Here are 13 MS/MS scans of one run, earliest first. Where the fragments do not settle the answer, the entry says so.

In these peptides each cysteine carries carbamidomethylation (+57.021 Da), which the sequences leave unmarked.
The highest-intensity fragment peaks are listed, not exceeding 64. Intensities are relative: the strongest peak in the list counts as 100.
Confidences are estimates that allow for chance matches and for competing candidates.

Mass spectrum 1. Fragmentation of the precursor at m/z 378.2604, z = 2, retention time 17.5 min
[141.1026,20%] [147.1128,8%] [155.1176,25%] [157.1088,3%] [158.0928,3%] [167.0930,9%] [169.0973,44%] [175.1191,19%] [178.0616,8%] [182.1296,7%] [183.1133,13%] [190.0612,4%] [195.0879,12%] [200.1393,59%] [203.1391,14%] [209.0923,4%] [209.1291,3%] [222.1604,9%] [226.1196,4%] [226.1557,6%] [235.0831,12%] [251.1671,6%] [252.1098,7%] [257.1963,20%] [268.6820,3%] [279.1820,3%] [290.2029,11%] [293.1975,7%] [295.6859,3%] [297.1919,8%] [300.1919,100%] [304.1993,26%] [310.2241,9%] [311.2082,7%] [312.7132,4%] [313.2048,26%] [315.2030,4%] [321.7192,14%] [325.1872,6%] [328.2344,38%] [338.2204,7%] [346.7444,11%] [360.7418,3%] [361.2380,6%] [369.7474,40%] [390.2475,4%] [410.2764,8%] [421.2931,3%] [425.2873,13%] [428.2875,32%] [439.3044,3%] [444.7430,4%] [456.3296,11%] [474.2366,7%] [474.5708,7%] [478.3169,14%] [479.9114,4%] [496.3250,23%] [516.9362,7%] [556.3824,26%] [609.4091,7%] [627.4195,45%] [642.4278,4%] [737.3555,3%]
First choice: KAPKALK (confidence 0.80)
Peaks accounted for: {"200.1393": "b2", "627.4195": "y6", "369.7474": "parent-NH3^2", "556.3824": "y5", "496.3250": "b5", "478.3169": "b5-H2O", "183.1133": "b2-NH3", "425.2873": "b4", "410.2764": "PKAL internal", "147.1128": "y1", "297.1919": "b3", "182.1296": "b2-H2O", "609.4091": "b6", "279.1820": "b3-H2O"}

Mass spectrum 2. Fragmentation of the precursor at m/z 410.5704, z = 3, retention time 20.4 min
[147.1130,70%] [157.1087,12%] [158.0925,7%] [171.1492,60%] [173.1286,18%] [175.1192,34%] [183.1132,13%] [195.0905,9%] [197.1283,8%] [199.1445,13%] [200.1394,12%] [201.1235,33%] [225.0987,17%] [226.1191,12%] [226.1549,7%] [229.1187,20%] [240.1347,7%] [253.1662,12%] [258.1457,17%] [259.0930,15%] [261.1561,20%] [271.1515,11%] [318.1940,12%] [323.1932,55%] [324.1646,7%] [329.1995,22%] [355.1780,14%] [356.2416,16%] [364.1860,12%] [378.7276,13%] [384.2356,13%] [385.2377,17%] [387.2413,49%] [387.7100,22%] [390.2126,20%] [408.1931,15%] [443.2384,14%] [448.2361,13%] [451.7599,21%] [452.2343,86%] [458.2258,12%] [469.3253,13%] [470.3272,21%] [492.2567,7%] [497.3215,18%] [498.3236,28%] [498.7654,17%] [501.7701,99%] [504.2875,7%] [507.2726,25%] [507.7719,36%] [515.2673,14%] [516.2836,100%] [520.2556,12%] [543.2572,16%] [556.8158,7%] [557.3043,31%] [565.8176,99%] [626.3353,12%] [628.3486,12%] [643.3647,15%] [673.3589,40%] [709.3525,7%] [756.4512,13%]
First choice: VVEEIRSRGGK (confidence 0.98)
Modified residues: none | Elemental formula: C51H92N18O17 | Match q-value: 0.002 | Protein: Peroxisomal multifunctional enzyme type 2 (HSD17B4, A0A3Q2L8I3) | Residues: 293-303
Peaks accounted for: {"516.2836": "y9^2", "565.8176": "y10^2", "147.1130": "y1", "171.1492": "a2", "387.2413": "y7^2", "507.7719": "y9-NH3^2", "557.3043": "y10-NH3^2", "451.7599": "y8^2", "261.1561": "y3", "643.3647": "y6-NH3", "756.4512": "y7-NH3", "199.1445": "b2", "378.7276": "y7-NH3^2", "271.1515": "RGG internal", "504.2875": "y5", "556.8158": "y10-H2O^2"}

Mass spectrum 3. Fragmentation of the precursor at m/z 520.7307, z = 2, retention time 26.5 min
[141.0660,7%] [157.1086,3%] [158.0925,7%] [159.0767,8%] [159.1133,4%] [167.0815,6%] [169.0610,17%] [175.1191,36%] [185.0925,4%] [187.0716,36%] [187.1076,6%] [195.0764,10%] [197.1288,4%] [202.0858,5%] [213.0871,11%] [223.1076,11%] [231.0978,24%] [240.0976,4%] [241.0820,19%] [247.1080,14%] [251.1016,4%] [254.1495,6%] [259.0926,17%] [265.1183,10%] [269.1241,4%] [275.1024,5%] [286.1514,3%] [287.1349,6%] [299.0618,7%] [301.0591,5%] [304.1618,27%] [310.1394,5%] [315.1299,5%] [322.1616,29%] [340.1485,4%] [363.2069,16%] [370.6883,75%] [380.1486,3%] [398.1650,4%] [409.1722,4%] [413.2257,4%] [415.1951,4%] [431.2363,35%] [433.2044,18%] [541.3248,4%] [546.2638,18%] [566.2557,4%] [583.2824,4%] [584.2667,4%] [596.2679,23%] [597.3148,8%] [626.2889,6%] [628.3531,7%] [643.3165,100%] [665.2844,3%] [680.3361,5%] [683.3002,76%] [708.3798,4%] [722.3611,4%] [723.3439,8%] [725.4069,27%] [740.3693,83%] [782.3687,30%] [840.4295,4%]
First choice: EEVSYEER (confidence 0.98)
Modified residues: none | Elemental formula: C43H65N11O19 | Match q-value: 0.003 | Protein: Heme-binding protein 1 (HEBP1, A0A9L0RVR8) | Residues: 75-82
Peaks accounted for: {"683.3002": "y5", "175.1191": "y1", "782.3687": "y6", "304.1618": "y2", "231.0978": "a2", "596.2679": "y4", "241.0820": "b2-H2O", "433.2044": "y3", "259.0926": "b2", "158.0925": "y1-NH3", "287.1349": "y2-NH3", "415.1951": "y3-H2O", "340.1485": "b3-H2O", "286.1514": "y2-H2O", "665.2844": "y5-H2O", "157.1086": "y1-H2O", "380.1486": "SYE internal"}
Further peaks fit a co-eluting peptide: EGIPPDQQR/2 at m/z 520.26, with b2 187.0716, y3 431.2363, y4 546.2638, y5 643.3165, y6 740.3693

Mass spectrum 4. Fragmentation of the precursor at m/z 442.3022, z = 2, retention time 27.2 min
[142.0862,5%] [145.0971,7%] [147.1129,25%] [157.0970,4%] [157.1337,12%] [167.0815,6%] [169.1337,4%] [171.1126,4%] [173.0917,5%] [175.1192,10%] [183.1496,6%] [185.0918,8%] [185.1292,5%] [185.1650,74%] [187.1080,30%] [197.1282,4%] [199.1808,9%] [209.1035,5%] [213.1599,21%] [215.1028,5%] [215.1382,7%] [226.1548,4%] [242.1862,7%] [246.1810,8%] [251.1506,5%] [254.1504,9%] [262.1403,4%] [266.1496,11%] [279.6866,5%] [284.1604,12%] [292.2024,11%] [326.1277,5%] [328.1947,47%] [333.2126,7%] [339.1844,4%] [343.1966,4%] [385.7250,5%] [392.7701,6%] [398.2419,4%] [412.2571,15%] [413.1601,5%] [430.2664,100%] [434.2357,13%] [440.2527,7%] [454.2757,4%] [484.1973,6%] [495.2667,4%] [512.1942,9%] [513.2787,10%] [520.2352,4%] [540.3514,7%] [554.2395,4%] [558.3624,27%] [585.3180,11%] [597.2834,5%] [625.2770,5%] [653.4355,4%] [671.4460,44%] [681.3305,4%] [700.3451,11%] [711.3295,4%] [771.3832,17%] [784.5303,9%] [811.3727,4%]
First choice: VIIKPSVK (confidence 0.99)
Modified residues: none | Elemental formula: C42H78N10O10 | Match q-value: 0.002 | Protein: Dimethylaniline monooxygenase [N-oxide-forming] (FMO1, A0A3Q2H2F7) | Residues: 297-304
Peaks accounted for: {"430.2664": "y4", "185.1650": "a2", "671.4460": "y6", "187.1080": "SV internal", "558.3624": "y5", "147.1129": "y1", "213.1599": "b2", "412.2571": "y4-H2O", "284.1604": "PSV internal", "266.1496": "PSV-H2O internal", "784.5303": "y7", "246.1810": "y2", "185.0918": "PS internal", "242.1862": "IK internal", "540.3514": "y5-H2O", "333.2126": "y3", "167.0815": "PS-H2O internal", "392.7701": "y7^2", "279.6866": "y5^2", "226.1548": "KP internal", "157.0970": "PS-CO internal", "653.4355": "y6-H2O"}

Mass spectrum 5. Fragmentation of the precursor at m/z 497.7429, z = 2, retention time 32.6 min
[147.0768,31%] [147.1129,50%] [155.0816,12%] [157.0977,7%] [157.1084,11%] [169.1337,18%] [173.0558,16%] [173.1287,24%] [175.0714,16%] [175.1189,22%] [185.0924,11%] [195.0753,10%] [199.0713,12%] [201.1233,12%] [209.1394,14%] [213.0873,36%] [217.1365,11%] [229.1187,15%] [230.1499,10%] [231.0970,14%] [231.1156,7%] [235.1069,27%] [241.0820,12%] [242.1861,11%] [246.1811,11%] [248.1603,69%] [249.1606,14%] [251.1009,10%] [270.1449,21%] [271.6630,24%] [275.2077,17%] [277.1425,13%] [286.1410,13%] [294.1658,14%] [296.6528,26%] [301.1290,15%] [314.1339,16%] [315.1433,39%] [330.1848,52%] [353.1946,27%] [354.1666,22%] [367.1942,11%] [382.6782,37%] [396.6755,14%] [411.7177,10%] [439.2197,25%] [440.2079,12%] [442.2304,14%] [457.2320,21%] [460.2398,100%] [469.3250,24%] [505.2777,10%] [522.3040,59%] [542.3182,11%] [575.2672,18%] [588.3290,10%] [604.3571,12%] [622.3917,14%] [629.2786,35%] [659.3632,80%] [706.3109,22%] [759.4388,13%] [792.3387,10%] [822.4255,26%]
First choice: not identified

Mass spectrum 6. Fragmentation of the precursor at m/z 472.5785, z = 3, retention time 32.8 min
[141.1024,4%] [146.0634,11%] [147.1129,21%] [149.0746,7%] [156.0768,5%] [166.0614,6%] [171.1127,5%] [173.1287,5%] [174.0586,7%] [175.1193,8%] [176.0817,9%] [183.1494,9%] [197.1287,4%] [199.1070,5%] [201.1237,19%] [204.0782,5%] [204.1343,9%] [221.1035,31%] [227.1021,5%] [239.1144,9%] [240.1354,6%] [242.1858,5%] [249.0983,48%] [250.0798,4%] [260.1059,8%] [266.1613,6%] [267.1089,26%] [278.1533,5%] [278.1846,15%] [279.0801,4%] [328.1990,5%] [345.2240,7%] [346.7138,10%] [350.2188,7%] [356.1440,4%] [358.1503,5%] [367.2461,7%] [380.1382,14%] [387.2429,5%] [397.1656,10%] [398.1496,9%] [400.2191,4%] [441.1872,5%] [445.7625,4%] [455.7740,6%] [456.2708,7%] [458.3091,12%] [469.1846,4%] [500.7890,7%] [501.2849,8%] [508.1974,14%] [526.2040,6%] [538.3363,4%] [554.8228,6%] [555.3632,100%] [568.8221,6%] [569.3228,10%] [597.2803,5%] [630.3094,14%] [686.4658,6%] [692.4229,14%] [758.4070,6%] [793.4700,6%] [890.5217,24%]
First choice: unknown

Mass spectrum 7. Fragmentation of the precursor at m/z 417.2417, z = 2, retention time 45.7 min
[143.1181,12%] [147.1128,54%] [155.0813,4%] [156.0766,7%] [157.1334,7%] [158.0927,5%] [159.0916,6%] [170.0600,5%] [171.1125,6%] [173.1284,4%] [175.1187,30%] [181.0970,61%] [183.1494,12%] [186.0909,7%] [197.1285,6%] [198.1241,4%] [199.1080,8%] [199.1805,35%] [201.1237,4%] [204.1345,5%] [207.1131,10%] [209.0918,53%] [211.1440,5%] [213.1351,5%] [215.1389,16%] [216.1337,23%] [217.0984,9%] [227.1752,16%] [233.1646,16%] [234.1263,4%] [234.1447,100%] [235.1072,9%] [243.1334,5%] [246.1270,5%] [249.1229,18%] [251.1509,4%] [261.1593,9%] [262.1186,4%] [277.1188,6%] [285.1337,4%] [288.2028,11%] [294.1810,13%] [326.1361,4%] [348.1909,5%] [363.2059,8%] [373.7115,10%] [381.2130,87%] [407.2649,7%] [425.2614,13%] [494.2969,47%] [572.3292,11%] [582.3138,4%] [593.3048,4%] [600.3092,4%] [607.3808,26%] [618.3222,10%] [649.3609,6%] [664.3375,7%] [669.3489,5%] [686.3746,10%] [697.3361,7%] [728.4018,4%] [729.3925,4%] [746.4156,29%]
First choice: EPIIFSK (confidence 0.90)
Modified residues: none | Elemental formula: C40H64N8O11 | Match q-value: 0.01 | Protein: Fumarylacetoacetate hydrolase domain containing 2A (FAHD2A, A0A5F5PJB5) | Residues: 128-134
Peaks accounted for: {"234.1447": "y2", "381.2130": "y3", "147.1128": "y1", "209.0918": "b2-H2O", "494.2969": "y4", "199.1805": "II-CO internal", "607.3808": "y5", "216.1337": "y2-H2O", "233.1646": "IF-CO internal", "227.1752": "II internal", "183.1494": "PI-CO internal", "207.1131": "FS-CO internal", "235.1072": "FS internal", "217.0984": "FS-H2O internal", "261.1593": "IF internal", "363.2059": "y3-H2O", "199.1080": "a2", "211.1440": "PI internal", "348.1909": "IFS internal"}

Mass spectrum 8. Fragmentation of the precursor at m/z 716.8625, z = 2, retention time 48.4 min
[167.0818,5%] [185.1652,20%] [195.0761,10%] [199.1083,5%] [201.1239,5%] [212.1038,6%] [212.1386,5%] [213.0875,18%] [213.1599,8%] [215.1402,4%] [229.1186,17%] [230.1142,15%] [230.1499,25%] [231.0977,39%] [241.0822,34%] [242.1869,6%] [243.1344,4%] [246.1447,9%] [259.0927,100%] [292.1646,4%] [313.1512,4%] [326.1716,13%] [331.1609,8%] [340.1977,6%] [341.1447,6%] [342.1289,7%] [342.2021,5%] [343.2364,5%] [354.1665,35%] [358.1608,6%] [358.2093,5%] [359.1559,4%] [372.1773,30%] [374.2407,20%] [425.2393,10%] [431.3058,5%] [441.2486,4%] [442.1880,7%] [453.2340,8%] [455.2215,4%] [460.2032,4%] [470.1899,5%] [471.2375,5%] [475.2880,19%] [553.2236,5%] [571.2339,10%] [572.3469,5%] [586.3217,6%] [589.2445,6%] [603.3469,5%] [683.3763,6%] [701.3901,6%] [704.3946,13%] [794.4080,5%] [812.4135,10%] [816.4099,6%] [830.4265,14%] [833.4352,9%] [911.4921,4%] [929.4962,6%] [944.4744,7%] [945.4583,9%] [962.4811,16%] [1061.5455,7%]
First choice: not identified

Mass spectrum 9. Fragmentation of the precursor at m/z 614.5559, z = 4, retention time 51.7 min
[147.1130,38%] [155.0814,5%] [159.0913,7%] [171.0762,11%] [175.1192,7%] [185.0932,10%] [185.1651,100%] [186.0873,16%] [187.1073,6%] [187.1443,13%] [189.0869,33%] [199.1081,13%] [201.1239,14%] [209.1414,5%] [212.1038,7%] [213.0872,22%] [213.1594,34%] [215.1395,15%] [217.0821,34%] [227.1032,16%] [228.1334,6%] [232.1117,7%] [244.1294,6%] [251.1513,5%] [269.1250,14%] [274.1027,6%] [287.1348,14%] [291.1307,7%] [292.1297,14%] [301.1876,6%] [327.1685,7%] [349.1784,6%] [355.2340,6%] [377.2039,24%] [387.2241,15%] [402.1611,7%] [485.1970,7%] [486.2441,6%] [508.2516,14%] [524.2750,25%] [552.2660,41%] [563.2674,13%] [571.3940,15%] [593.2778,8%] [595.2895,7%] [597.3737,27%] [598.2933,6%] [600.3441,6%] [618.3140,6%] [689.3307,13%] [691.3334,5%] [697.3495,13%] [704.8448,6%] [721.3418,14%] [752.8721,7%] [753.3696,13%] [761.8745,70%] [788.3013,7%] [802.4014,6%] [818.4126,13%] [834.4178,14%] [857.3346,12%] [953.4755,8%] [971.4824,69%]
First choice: no peptide assigned

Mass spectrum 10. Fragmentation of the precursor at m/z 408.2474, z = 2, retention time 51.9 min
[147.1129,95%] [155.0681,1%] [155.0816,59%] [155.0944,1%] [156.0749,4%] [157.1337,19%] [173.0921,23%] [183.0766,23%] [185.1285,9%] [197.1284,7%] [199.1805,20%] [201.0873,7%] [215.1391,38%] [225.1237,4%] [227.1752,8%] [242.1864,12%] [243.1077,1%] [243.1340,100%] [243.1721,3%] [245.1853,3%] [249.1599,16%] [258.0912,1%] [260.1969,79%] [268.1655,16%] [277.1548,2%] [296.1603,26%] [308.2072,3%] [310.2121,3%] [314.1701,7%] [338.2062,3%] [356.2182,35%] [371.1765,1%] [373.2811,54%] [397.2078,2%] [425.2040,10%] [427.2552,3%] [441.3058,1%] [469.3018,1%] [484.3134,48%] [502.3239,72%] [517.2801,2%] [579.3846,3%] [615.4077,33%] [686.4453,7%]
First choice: none found

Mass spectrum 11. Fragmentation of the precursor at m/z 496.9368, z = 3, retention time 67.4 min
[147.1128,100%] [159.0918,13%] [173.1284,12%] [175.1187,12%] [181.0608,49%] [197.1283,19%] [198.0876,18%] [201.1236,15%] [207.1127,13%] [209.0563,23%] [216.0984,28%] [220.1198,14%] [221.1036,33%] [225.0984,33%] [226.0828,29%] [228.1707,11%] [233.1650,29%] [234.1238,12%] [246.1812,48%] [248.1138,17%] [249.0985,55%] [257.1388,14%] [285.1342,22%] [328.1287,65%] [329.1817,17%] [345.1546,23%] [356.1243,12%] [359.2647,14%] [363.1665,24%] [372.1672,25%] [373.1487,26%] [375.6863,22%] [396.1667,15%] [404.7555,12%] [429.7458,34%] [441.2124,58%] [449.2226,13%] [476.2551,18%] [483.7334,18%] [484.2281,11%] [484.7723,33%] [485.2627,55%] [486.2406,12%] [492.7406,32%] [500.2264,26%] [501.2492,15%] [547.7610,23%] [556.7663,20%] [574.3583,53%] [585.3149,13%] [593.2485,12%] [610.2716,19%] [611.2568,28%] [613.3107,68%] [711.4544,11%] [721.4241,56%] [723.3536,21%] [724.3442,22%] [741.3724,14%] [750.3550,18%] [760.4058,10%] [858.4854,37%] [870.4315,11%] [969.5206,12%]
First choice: QNFIQHFSQIVK (confidence 0.95)
Modified residues: none | Elemental formula: C69H105N19O18 | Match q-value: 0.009
Peaks accounted for: {"147.1128": "y1", "613.3107": "b5-H2O", "721.4241": "y6", "485.2627": "y8-NH3^2", "574.3583": "y5", "246.1812": "y2", "858.4854": "y7", "429.7458": "y7^2", "484.7723": "y8-H2O^2", "225.0984": "b2-H2O", "492.7406": "b8-H2O^2", "226.0828": "b2-NH3", "216.0984": "SQ internal", "373.1487": "b3-NH3", "500.2264": "QHFS internal", "372.1672": "b3-H2O", "363.1665": "FSQ internal", "345.1546": "FSQ-H2O internal", "375.6863": "b6-H2O^2", "285.1342": "HF internal", "556.7663": "b9-H2O^2", "198.0876": "SQ-H2O internal", "329.1817": "SQI internal", "359.2647": "y3", "257.1388": "HF-CO internal", "449.2226": "b7-H2O^2", "969.5206": "y8-NH3", "228.1707": "y2-H2O"}

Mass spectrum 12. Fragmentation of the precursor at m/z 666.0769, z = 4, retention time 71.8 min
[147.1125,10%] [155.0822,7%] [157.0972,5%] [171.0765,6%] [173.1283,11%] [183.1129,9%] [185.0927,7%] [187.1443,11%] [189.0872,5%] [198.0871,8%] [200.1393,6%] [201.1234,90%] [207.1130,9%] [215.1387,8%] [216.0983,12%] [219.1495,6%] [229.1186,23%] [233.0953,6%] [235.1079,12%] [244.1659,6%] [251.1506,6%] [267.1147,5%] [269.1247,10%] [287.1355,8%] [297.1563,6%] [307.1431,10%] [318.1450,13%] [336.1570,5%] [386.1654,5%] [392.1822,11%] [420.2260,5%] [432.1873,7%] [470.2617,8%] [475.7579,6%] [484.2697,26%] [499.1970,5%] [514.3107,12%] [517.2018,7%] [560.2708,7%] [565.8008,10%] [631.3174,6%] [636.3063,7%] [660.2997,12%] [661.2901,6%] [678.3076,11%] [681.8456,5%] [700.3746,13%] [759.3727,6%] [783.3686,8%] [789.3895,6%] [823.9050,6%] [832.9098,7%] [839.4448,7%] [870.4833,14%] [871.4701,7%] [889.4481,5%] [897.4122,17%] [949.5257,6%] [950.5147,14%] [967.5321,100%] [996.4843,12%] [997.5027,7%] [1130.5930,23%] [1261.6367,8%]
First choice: unidentified

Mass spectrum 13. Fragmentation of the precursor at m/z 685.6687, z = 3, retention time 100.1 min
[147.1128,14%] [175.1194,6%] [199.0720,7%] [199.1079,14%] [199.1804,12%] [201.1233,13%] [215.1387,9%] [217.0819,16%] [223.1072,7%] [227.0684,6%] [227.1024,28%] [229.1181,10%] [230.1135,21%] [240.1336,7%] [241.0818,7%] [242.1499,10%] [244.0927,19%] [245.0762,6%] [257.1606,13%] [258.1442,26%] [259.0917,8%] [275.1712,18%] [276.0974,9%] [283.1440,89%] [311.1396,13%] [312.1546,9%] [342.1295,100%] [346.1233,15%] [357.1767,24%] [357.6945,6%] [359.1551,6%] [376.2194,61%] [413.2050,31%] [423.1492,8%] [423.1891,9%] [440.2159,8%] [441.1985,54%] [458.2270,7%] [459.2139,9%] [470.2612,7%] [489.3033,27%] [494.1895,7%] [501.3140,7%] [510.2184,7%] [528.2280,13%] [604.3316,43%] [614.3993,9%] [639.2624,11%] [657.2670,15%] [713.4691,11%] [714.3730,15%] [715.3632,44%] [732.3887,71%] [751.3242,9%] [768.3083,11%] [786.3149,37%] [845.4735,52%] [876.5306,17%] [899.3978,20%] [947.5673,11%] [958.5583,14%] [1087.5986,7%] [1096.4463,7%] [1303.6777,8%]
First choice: no peptide assigned

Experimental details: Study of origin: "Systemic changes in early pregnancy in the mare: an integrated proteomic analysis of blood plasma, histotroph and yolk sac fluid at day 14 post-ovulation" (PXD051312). Derived from Equus caballus. Plasma lysed in Na2CO3 with inhibitors, sonicated, urea/thiourea denatured, reduced (DTT), alkylated (iodoacetamide), Lys-C/trypsin digested, lipids precipitated with formic acid, desalted; processed in batches of 12; LC-MS/MS on Orbitrap (Exactive Plus / Exploris 480). Digestion of the proteins employed trypsin. Acquired with HCD fragmentation.